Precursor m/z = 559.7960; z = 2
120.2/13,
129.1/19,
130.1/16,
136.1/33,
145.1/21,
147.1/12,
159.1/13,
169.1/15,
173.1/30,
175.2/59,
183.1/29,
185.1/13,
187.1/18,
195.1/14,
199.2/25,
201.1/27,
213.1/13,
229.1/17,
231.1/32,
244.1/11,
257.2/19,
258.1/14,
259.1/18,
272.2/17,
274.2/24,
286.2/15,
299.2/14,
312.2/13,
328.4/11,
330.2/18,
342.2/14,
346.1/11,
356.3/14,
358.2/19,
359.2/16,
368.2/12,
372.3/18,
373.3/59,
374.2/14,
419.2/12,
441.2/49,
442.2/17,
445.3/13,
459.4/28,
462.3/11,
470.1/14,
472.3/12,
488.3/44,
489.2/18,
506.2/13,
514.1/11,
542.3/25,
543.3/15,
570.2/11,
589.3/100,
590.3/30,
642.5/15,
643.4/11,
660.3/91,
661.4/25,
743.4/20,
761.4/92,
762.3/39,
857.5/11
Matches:
- (-17.03)-QFVTATDVVR	almost certain
Error: +0.6 ppm
Matched intensity: 55%
Bond coverage: 8 of 9
Residues whose order the peaks leave open: Q1-F2
Fragment ions:
- 175.2: y1
- 274.2: y2
- 373.3: y3
- 488.3: y4
- 589.3: y5
- 660.3: y6
- 761.4: y7
- 259.1: b2
- 358.2: b3
- 459.4: b4
- 257.2: y2-NH3
- 356.3: y3-NH3
- 743.4: y7-H2O
- 441.2: b4-H2O
- 231.1: a2
- 330.2: a3
- 120.2: immonium F
- 374.2: y3 iso1
- 489.2: y4 iso1
- 590.3: y5 iso1
- 661.4: y6 iso1
- 762.3: y7 iso1

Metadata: The sample comes from Mus musculus. Experimental condition: material: spinal cord lysate; extract: SDS-PAGE gel slice, in-gel trypsin digest. Instrument: Orbitrap Fusion Lumos. Low-resolution MS/MS; allow 0.5 m/z on fragment masses.